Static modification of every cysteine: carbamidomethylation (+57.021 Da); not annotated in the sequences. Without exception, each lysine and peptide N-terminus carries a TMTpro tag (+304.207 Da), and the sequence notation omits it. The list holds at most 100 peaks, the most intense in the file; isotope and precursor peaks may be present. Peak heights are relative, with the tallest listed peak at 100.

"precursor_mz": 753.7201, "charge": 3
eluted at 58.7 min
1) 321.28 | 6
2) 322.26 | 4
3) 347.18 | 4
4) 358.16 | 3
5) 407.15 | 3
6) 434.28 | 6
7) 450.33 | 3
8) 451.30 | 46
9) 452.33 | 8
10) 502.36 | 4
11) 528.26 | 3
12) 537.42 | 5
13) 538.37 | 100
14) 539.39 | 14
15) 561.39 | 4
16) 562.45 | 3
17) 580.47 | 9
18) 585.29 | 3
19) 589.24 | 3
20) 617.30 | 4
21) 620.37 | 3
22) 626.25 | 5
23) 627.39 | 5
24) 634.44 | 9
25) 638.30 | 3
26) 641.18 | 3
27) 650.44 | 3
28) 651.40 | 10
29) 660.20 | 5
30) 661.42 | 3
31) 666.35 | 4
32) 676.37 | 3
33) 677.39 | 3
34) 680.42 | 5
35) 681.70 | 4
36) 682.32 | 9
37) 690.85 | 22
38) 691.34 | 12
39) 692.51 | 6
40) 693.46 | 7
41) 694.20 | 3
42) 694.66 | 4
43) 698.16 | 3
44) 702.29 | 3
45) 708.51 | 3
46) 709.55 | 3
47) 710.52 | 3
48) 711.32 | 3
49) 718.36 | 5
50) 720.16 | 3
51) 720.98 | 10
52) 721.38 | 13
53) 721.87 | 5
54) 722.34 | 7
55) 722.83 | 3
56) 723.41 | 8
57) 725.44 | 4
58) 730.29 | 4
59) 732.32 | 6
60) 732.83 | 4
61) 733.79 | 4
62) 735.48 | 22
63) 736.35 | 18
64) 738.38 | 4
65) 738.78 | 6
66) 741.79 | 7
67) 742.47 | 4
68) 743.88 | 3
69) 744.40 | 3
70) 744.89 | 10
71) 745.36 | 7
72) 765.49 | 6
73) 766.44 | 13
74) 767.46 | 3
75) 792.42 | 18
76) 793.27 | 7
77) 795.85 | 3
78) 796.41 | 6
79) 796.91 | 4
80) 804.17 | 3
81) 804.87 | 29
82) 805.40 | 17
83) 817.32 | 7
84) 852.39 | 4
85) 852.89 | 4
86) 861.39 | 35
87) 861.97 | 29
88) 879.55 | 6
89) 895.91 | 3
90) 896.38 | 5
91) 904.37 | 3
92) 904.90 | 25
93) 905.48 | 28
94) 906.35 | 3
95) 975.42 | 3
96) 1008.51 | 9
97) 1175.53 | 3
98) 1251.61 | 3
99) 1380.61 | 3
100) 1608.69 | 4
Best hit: EAESASENEEIDISK
Reliability: 99%
Chemical formula: C82[13C]14H157N19[15N]4O38
Calculated mass: 2258.1411 Da
Explained intensity: 38%
Bonds covered: 7 of 14
Protein: Protein furry homolog-like (FRYL, O94915)
Taxon: Homo sapiens
Stretches of unproven order: E1-S4, S6-E10
Annotated peaks:
451.30,y1+
538.37,y2+
651.40,y3+
766.44,y4+
721.38,b4+
792.42,b5+
1380.61,b10+
1608.69,b12+
634.44,y3-NH3+ or b3+
690.85,y9++ or b10++
861.39,b13++ or b6-H2O+
1008.51,b7+ or y6+
452.33,y1+ isotope
539.39,y2+ isotope
767.46,y4+ isotope
793.27,b5+ isotope

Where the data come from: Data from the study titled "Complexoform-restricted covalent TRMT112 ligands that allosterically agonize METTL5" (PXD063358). Sample species: Homo sapiens. The sample: strain: Ramos; material: cells; extract: streptavidin enrichment of probe-labelled proteins (protein-directed ABPP); method: TMT multiplex, MS3, Orbitrap; multiplexed conditions: DMSO or competitors FWG-1A, FWG-1B, FWG-2A, FWG-2B (50 µM, 3 h) followed by alkyne probes FWG-3A, FWG-3B, FWG-4A, FWG-4B (10 µM, 1 h); fraction: 03. enzyme=trypsin. Fragmentation used: CID. Low-resolution MS/MS; allow 0.5 m/z on fragment masses.